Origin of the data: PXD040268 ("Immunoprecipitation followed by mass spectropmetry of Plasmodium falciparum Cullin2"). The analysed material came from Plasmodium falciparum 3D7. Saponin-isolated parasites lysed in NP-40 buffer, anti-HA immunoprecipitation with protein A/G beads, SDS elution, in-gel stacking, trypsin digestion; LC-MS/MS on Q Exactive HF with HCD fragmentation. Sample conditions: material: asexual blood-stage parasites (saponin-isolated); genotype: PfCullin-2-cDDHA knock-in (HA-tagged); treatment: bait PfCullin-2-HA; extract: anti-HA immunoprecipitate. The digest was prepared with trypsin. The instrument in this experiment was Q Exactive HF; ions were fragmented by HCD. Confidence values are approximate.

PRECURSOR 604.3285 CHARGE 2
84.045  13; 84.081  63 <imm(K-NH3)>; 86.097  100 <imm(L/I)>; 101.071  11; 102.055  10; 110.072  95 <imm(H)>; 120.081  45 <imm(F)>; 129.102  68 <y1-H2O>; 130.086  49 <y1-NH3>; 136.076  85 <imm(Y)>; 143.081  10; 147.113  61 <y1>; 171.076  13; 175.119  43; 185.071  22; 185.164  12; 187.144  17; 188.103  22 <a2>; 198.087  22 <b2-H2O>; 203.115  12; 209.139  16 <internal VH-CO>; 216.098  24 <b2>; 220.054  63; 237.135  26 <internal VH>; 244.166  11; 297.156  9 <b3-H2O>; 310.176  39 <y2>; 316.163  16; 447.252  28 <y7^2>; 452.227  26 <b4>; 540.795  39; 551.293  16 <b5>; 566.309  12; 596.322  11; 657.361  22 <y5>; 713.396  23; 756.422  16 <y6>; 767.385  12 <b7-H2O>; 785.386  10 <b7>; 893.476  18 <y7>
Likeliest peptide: NTVHVFSIYK (0.99)
Modified residues: none | Molecular formula: C57H86N14O15 | Calculated mass: 1206.6397 Da | Error: +2.3 ppm | Source protein: Autophagy-related protein 18 (PF3D7_1012900, Q8IJR6) | Position in protein: 265-274 | Measured neutral mass: 1206.642 Da